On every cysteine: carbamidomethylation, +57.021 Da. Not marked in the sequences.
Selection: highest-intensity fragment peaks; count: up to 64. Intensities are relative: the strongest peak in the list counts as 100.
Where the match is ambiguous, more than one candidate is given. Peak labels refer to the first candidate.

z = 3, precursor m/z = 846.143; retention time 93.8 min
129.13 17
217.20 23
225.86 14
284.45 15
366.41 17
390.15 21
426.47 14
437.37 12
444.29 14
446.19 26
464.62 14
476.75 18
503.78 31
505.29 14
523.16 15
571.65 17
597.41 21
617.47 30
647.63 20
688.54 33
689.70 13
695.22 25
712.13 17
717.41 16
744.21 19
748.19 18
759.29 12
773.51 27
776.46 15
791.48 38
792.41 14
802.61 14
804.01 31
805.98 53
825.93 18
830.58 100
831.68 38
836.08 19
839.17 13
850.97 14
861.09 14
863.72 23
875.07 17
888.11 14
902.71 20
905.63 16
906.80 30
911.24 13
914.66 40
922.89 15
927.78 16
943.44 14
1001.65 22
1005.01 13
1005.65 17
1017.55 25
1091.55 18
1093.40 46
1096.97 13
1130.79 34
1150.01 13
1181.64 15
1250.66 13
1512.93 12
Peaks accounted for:
129.13 → a(1)
464.62 → b(8)(2+)
617.47 → y(5)
647.63 → b(12)(2+)
688.54 → y(6)
689.70 → y(6) M+1
695.22 → b(13)-H2O(2+)
717.41 → b(6)
748.19 → y(14)-H2O(2+)
802.61 → a(7)
804.01 → b(15)(2+)
830.58 → b(7)
831.68 → b(7) M+1
1001.65 → y(9)
1017.55 → b(19)(2+)
1130.79 → y(10)
1181.64 → b(22)(2+) or y(22)-H2O(2+)
1512.93 → y(14)
Rank 1: RFNTVVLPPPATIEAEIAIVETR [very strong]
Mods: none; Molecular formula: C115H190N30O34; Theoretical neutral mass: 2535.4061 Da; Matched intensity: 35%; Cleavages seen: 11 of 22; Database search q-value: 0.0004

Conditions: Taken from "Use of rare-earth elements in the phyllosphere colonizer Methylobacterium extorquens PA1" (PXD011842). Biological source: Methylorubrum extorquens PA1. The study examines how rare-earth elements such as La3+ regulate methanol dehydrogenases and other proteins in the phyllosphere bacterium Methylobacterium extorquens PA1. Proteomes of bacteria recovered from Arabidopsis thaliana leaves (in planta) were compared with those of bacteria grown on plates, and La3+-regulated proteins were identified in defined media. Experimental condition: strain: PA1; material: bacterial cells. The enzyme used for digestion was trypsin. Instrument: Orbitrap Fusion; fragmentation: HCD. Low-resolution MS/MS; allow 0.5 m/z on fragment masses.